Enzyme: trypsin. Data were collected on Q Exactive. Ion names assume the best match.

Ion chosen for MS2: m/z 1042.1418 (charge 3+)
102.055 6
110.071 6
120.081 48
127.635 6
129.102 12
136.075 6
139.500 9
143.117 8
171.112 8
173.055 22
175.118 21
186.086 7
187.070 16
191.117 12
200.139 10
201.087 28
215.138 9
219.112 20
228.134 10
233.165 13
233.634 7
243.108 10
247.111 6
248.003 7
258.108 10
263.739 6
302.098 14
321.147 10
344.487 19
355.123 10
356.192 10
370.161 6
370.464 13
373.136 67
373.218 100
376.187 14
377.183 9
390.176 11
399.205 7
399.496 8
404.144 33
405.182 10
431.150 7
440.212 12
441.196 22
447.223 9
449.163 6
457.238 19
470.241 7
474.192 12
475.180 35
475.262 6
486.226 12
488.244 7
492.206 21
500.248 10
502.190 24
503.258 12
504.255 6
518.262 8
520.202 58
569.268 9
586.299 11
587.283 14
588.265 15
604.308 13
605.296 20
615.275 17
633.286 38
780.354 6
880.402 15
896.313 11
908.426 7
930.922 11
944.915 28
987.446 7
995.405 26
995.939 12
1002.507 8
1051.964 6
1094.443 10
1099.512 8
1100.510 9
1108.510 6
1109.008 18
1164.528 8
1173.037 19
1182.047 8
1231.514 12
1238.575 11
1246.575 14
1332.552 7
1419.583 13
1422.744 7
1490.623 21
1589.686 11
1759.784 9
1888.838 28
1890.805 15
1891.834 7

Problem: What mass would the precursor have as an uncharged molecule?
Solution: Multiplying (m/z − 1.00728) by 3 gives a neutral mass of 3123.404 Da.

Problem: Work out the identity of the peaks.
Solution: 175.118 = y1 +R; 373.218 = y3 +PT; 488.244 = y4 +D; 896.313 = y5 +C[Glutathione]; 995.405 = y6 +V; 1094.443 = y7 +V; 1231.514 = y8 +H; 1332.552 = y9 +T; 1419.583 = y10 +S; 1490.623 = y11 +A; 1589.686 = y12 +V; 1888.838 = y15 +PMA; 944.915 = y15++; 1109.008 = y18++ +NIT; 1173.037 = y20++ +GA; 1246.575 = y21++ +F; 173.055 = b2 +DG; 302.098 = b3 +E; 373.136 = b4 +A; 520.202 = b5 +F; 633.286 = b6 +L; 780.354 = b7 +F; 908.426 = b9 +GA; 356.192 = y3-NH3; 470.241 = y4-H2O; 1100.510 = y18-NH3++; 1164.528 = y20-NH3++; 355.123 = b4-H2O; 502.190 = b5-H2O; 615.275 = b6-H2O; 492.206 = a5; 143.117 = internal AV-CO; 171.112 = internal AV; 186.086 = internal AN; 187.070 = internal GE; 191.117 = internal AF-CO; 200.139 = internal NI-CO; 201.087 = internal EA; 215.138 = internal IT; 219.112 = internal AF; 228.134 = internal NI; 243.108 = internal GAN; 258.108 = internal GEA; 390.176 = internal FGAN; 399.205 = internal PMAV; 102.055 = E immonium; 110.071 = H immonium; 120.081 = F immonium

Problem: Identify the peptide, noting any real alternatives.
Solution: DGEAFLFGANITPMAVASTHVVC[Glutathione]DPTR (good, 90%)

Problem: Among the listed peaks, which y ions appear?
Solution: y1, y3, y4, y5, y6, y7, y8, y9, y10, y11, y12, y15, y18, y20 and y21.

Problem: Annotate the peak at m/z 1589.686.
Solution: m/z 1589.686 corresponds to y12, i.e. the last 12 residues (VASTHVVCDPTR), charge 1+.

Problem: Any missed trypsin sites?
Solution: No missed sites.

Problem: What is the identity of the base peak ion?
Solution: The peak at m/z 373.218 is y3: the last 3 residues (PTR), charge 1+.